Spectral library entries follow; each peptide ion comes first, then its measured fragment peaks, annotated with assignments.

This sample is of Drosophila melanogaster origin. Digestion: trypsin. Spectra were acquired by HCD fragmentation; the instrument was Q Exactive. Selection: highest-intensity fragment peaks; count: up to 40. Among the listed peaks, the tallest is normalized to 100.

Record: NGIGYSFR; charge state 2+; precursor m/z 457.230
70.029: 9
70.066: 24
72.081: 53
74.060: 11
84.045: 16
84.081: 31
86.097: 100 [imm. L/I]
87.056: 10 [a1+]
88.039: 17
92.228: 14
102.055: 6
110.072: 16
120.081: 34 [imm. F]
126.091: 18
129.102: 22
130.086: 16
136.076: 34 [imm. Y]
143.118: 15 [internal GI-CO]
144.077: 11 [a2+]
147.113: 26
157.097: 6
171.113: 11 [internal GI]
172.071: 29 [b2+]
173.128: 13
175.119: 23 [y1+]
185.092: 6
201.123: 6
215.122: 6
219.149: 6
226.118: 6
240.134: 6
260.197: 9
285.156: 12 [b3+]
322.188: 22 [y2+]
389.249: 6
409.218: 10 [y3+]
544.307: 19
552.238: 8
629.304: 50 [y5+]
665.327: 6
Estimated probability: 95%

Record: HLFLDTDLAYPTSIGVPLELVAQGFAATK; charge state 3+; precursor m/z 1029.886
248.160: 5 [y2+]
250.118: 11
251.146: 8 [b2+]
268.129: 19
319.197: 6 [y3+]
340.186: 22 [internal PLE]
381.214: 7
390.234: 7 [y4+]
438.232: 6 [y9-NH3++]
453.270: 18 [internal PLEL]
456.244: 9 [internal PTSIG]
513.767: 6 [b9++]
527.320: 6
537.302: 8 [y5+]
552.338: 11 [internal PLELV]
555.313: 7 [internal PTSIGV]
594.324: 21 [y6+]
595.316: 7
623.376: 5 [internal PLELVA]
626.327: 7 [b5+]
672.880: 8 [y13++]
705.354: 7 [y7-NH3+]
722.382: 13 [y7+]
793.419: 33 [y8+]
842.404: 21 [b7+]
892.487: 16 [y9+]
955.491: 19 [b8+]
998.527: 6 [a9+]
1005.573: 13 [y10+]
1008.521: 6 [b9-H2O+]
1026.525: 69 [b9+]
1134.611: 15 [y11+]
1161.592: 11 [a10+]
1189.587: 100 [b10+]
1247.701: 5 [y12+]
1344.750: 92 [y13+]
1456.708: 5 [b13-H2O+]
1500.839: 17 [y15+]
1644.817: 8 [b15+]
1743.893: 16 [b16+]
Estimated probability: 99%